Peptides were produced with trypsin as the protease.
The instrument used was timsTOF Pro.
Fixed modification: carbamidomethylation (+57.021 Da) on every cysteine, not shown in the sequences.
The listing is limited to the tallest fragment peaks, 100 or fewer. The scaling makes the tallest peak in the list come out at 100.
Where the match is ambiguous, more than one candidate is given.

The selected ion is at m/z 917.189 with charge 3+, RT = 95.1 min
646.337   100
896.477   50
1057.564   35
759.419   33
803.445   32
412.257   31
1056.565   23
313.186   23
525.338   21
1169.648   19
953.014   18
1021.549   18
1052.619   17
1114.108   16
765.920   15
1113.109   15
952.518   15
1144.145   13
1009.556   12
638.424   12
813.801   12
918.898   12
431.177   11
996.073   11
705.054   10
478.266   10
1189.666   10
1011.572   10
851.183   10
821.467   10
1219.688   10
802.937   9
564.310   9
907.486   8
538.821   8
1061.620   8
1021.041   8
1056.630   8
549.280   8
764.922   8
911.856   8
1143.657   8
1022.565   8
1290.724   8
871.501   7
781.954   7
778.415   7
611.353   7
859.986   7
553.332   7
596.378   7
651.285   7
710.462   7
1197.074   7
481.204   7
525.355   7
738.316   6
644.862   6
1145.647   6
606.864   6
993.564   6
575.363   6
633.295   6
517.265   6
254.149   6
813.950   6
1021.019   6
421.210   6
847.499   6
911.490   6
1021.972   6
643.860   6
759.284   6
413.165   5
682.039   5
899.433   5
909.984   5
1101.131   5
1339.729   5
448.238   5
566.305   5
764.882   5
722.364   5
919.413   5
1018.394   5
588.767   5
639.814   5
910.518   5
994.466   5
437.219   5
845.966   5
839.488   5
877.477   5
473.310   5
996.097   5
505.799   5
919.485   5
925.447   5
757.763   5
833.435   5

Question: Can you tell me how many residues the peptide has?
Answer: A total of 24 residues.

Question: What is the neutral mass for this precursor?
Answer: Taking the proton mass 1.00728 off the m/z and then multiplying by 3 gives 2748.545 Da.

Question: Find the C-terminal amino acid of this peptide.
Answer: Arginine, written R.

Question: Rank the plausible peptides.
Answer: AQLVLIAHDVEPIELVLHLPTLCR
Confidence in the match: 0.99

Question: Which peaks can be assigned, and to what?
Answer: y3+ at 448.238 | y4+ at 549.280 | y5+ at 646.337 | y6+ at 759.419 | y7+ at 896.477 | y8+ at 1009.556 | y10++ at 611.353 | y16++ at 952.518 | y17++ at 1021.041 | y18++ at 1056.565 | y19++ at 1113.109 | y20++ at 1169.648 | b3+ at 313.186 | b4+ at 412.257 | b5+ at 525.338 | b6+ at 638.424 | b11+ at 1189.666 | b12++ at 643.860 | b14++ at 764.922 | b15++ at 821.467 | b18++ at 996.073 | b19++ at 1052.619 | b20++ at 1101.131 | internal HDVE at 481.204 | y16++ iso1 at 953.014 | y17++ iso1 at 1021.549

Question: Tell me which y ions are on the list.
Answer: y3, y4, y5, y6, y7, y8, y10, y16, y17, y18, y19 and y20.